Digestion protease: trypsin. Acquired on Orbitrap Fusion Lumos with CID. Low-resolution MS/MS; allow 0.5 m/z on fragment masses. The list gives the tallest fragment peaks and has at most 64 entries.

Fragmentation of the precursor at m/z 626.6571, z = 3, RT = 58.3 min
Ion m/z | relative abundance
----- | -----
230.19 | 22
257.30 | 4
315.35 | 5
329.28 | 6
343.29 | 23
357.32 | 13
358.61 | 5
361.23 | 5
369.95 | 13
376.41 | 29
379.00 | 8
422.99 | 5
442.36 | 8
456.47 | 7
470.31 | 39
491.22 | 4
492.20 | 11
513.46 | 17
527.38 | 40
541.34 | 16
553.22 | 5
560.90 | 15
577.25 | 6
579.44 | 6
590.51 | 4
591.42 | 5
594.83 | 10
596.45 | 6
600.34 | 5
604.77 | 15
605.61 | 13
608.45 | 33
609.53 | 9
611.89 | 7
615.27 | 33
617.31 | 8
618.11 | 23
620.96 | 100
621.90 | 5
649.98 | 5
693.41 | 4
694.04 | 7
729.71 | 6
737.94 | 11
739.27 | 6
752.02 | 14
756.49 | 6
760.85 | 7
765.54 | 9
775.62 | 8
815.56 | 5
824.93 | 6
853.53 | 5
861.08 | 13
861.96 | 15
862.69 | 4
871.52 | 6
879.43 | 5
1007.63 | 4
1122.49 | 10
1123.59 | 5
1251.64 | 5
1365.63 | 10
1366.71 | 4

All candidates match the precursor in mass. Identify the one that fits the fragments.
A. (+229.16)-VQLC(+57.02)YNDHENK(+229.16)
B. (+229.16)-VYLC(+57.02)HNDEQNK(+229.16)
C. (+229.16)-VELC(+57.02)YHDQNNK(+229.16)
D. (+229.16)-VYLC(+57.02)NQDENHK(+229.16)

Answer: D ((+229.16)-VYLC(+57.02)NQDENHK(+229.16)). b and y ions that find a matching peak: 9 for A, 10 for B, 5 for C and 18 for D.

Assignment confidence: 99%
Peak labels: 620.96 parent-H2O³⁺, 376.41 y1, 513.46 y2, 752.02 b10²⁺, 492.20 b2 or y6-NH3²⁺, 1365.63 b9, 1122.49 b7, 765.54 b4, 617.31 b8-H2O²⁺, 775.62 y10²⁺, 379.00 y4²⁺, 694.04 y9²⁺, 329.28 b1, 756.49 y4, 871.52 y5, 853.53 y5-H2O, 1251.64 b8, 879.43 b5, 1123.59 b7 13C, 1007.63 b6, 257.30 y2²⁺, 1366.71 b9 13C